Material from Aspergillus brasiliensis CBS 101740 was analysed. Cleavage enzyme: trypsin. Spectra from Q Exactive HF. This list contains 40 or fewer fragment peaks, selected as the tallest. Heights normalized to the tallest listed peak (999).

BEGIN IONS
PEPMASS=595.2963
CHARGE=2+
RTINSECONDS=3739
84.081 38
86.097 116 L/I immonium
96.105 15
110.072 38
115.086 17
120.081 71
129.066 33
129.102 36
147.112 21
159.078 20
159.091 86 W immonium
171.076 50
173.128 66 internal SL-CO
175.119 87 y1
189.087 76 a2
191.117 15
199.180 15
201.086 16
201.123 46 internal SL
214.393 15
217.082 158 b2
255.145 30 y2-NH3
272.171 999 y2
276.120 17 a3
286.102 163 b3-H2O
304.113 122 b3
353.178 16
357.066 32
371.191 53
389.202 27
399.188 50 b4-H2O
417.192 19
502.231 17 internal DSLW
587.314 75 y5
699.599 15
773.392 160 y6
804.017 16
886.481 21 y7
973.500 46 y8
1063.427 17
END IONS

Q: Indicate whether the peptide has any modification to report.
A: No modification to report.

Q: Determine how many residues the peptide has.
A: Residue count: 10.

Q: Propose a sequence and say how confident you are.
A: TDSLWSLDPR (99%)

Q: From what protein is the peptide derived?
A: linoleate 8R-lipoxygenase (ASPBRDRAFT_127895, A0A1L9UH05), residues 337 to 346.